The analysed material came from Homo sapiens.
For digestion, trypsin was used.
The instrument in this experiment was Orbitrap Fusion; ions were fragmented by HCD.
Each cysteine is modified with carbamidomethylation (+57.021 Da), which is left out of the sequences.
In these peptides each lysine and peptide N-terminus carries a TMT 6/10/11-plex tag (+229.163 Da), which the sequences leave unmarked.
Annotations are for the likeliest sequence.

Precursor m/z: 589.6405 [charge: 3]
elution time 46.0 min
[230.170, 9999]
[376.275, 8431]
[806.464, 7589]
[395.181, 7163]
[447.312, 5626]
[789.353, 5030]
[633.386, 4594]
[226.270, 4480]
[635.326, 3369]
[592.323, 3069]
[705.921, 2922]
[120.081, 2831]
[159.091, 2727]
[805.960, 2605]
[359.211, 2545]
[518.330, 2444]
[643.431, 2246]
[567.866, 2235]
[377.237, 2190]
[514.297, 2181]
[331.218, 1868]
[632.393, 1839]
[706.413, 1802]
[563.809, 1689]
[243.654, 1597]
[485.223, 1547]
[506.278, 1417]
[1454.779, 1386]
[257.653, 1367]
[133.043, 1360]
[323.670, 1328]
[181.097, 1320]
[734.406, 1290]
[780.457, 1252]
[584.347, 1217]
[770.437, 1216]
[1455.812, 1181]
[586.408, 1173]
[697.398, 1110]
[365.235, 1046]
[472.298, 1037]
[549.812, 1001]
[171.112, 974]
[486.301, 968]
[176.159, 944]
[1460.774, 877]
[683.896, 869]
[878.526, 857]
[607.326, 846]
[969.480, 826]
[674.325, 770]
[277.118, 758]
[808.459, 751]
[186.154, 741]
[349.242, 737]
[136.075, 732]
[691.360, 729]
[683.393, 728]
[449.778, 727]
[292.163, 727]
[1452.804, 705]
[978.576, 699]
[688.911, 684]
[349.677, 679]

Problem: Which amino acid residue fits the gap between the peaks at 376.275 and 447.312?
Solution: Gap: 71.037 | Match: alanine (A) | Residue mass: 71.037

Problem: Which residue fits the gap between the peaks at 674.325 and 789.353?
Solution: That is a gap of 115.028, so it matches aspartate (D) (residue mass 115.027).

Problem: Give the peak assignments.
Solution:
mz,ion
376.275,y1+ +K
447.312,y2+ +A
633.386,y3+ +W
780.457,y4+ +F
377.237,b1+ +F
514.297,b2+ +H
257.653,b2++
674.325,b3+ +C
789.353,b4+ +D
395.181,b4++
485.223,b6-H2O++
349.242,a1+
486.301,a2+
120.081,immonium F
133.043,immonium C(cam)
159.091,immonium W
230.170,whole tag

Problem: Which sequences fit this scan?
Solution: FHCDPTFWAK
Assignment confidence: confident, 99%